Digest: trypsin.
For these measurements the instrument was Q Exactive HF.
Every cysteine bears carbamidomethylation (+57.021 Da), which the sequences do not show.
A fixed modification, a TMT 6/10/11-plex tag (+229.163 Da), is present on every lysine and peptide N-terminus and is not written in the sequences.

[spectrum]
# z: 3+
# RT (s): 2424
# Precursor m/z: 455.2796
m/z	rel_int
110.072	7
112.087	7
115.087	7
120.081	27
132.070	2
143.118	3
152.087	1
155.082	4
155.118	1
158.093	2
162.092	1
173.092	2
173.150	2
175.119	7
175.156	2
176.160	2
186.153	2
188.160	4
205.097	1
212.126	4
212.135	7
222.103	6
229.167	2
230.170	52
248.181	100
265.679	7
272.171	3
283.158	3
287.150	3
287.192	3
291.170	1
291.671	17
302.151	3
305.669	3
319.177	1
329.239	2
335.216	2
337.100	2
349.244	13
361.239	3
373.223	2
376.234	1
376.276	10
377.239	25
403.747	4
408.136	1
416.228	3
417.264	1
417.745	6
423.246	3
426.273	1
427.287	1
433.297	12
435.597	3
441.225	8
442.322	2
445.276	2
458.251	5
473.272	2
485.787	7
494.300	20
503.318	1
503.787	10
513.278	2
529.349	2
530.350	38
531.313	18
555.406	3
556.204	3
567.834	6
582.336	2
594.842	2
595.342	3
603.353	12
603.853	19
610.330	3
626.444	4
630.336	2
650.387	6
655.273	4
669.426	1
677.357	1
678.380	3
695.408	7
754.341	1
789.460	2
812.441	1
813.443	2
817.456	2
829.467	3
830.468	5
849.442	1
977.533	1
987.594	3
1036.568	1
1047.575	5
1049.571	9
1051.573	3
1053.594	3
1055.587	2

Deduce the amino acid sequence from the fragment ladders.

The precursor m/z of 455.2796 at charge 3+ translates to a neutral mass of 1362.817 Da.

The y-ion series, read from the C-terminus, with a start of 19.018 (water plus a proton):
y1 376.276: +357.258 = K(+229.16)
y2 433.297: +57.021 = G
y3 530.350: +97.053 = P
y? 987.594: +457.244 = a gap, left open
Remaining mass between the last y ion and MH+: 376.23 = F with the terminal +229.16

b series, N-terminal residue first, counted from a proton (1.007):
b1 377.239: +376.232 = F with the terminal +229.16
b3 531.313: +154.074 = perhaps G + P (order unknown)
b4 678.380: +147.067 = F

Given the precursor mass, the b ion at 678.380 and the y ion at 530.350 break bonds that are 156.10 apart: R

Putting the steps together: F[154.074]FRPGK. This is not a full sequence.

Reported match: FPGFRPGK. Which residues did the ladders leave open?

154.074 Da is PG, whose residues add up to 154.074.
Calculated mass 1362.818 Da; observed 1362.817 Da.

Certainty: 99%
What each peak is: whole tag = 230.170, y3 = 530.350, immonium F = 120.081, b1 = 377.239, y7²⁺ = 494.300, b3 = 531.313, a1 = 349.244, y2 = 433.297, y1 = 376.276, immonium R-NH3 = 112.087, y7-NH3²⁺ = 485.787, y3²⁺ = 265.679, b5²⁺ = 417.745, a4 = 650.387, int. PGFR = 458.251, b4 = 678.380, y7 = 987.594, int. PGF = 302.151, y4-NH3²⁺ = 335.216, b5-NH3 = 817.456, a3 = 503.318, y4-NH3 = 669.426, y5²⁺ = 417.264